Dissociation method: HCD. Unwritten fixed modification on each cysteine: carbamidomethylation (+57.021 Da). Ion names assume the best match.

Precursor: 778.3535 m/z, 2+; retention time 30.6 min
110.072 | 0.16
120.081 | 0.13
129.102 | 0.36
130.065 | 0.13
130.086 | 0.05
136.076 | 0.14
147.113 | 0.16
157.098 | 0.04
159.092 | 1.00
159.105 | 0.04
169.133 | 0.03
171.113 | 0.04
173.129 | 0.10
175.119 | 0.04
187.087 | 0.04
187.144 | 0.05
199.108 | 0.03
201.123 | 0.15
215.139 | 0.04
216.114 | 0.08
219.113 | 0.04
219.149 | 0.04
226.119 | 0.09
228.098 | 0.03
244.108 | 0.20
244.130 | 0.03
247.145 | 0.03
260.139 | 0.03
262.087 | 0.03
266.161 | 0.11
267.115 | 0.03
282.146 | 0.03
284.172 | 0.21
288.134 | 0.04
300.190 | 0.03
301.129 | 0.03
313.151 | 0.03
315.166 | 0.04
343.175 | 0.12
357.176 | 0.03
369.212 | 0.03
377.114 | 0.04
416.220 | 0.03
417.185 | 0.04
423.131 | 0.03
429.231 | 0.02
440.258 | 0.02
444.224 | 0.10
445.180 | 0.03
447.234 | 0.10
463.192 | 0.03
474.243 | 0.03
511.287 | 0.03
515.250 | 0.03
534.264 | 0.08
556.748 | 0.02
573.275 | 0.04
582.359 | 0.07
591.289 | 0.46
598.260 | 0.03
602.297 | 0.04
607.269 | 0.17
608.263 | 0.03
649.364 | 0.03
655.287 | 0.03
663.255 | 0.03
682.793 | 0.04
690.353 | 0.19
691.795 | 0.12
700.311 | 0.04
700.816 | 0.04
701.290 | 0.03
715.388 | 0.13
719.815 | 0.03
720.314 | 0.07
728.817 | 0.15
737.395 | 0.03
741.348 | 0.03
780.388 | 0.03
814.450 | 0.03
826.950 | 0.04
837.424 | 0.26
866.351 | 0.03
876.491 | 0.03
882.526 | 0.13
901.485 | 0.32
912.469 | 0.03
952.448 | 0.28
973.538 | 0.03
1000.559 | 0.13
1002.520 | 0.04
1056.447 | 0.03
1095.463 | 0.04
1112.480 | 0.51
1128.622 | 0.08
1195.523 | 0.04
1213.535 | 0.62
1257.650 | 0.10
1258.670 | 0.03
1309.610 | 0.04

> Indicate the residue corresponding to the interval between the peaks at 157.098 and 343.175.
A gap of 186.077 fits tryptophan (W), residue mass 186.079.

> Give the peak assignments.
147.113  y1
284.172  y2
447.234  y3
534.264  y4
591.289  y5
690.353  y6
837.424  y7
952.448  y8
1112.480  y9
556.748  y9 2+
1213.535  y10
607.269  y10 2+
700.311  y11 2+
728.817  y12 2+
157.098  b2
343.175  b3
444.224  b4
866.351  b7
130.086  y1-NH3
266.161  y2-H2O
573.275  y5-H2O
1095.463  y9-NH3
1195.523  y10-H2O
598.260  y10-H2O 2+
691.795  y11-NH3 2+
719.815  y12-H2O 2+
720.314  y12-NH3 2+
129.102  a2
216.114  int. GW-CO
219.149  int. FV-CO
226.119  int. VGS-H2O
244.108  int. GW
244.130  int. VGS
247.145  int. FV
260.139  int. WT-CO
262.087  int. TC
288.134  int. WT
301.129  int. YH
377.114  int. TCD
423.131  int. CDF
445.180  int. GSYH
110.072  immonium H
120.081  immonium F
136.076  immonium Y
159.092  immonium W
700.816  y11 2+ M+1

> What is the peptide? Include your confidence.
VGWTCDFVGSYHK
Estimated confidence: firm
Runners-up: none in contention
Another precursor seems to contribute: SIVEQVSVLQNQGR [z=2] - y1 175.119, b2 201.123, b3 300.190, b4 429.231, y4 474.243, y5 602.297, y6 715.388, y7 814.450, y8 901.485, y9 1000.559, y11 1257.650